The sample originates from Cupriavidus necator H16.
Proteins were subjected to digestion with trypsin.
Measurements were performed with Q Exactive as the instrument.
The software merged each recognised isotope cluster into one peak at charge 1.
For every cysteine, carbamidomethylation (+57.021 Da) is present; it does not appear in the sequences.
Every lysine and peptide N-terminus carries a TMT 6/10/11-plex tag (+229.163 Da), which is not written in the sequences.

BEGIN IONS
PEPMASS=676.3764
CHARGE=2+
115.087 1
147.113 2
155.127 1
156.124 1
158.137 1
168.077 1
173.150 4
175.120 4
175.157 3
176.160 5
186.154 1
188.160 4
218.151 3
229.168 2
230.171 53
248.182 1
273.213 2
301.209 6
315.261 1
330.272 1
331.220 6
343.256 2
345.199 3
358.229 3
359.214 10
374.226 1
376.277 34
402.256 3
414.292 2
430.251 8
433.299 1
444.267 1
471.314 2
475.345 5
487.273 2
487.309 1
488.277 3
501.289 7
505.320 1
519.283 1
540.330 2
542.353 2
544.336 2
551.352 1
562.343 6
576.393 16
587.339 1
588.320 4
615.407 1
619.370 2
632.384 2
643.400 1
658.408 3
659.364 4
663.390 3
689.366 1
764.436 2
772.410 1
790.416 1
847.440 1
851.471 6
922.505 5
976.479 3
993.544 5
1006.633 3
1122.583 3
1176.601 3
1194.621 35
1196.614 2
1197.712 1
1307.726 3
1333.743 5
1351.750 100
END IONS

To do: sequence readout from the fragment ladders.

Precursor m/z = 676.3764, charge = 2+, neutral mass = 1350.738 Da.

Reading from the C-terminal end, the y series starts at water plus a proton (19.018):
y1 376.277: +357.259 = K(+229.16)
y2 505.320: +129.043 = E
y3 562.343: +57.023 = G
y4 663.390: +101.047 = T
y5 764.436: +101.046 = T
y6 851.471: +87.035 = S
y7 922.505: +71.034 = A
y8 993.544: +71.039 = A
Going from the last y ion to the whole peptide (MH+): 358.20 = maybe E, after taking off the terminal +229.16

The b ladder begins at 1.007 (a proton) and is read from the N-terminus:
b1 359.214: +358.207 = maybe E, after taking off the terminal +229.16
b2 430.251: +71.037 = A
b3 501.289: +71.038 = A
b4 588.320: +87.031 = S
b5 689.366: +101.046 = T
b6 790.416: +101.050 = T
b7 847.440: +57.024 = G
b8 976.479: +129.039 = E
MH+ minus water minus the last b ion: 357.26 = K(+229.16)

The steps fix {358.207}AASTTGEK, where a mass stands for residues that they leave open.

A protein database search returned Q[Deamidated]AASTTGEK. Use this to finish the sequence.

The gap of 358.207 is [TMT6plex]-Q[Deamidated], calculated 358.206.
The whole peptide comes to 1350.740 Da, against 1350.738 measured.

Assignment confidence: almost certain
Peak labels: 1351.75 -> parent, 230.17 -> whole tag, 376.28 -> y1, 359.21 -> b1, 430.25 -> b2, 501.29 -> b3, 331.22 -> a1, 851.47 -> y6, 562.34 -> y3, 922.51 -> y7, 993.54 -> y8, 588.32 -> b4, 663.39 -> y4, 402.26 -> a2, 976.48 -> b8, 544.34 -> y3-H2O, 764.44 -> y5, 689.37 -> b5, 790.42 -> b6, 847.44 -> b7, 772.41 -> b6-H2O, 505.32 -> y2, 487.31 -> y2-H2O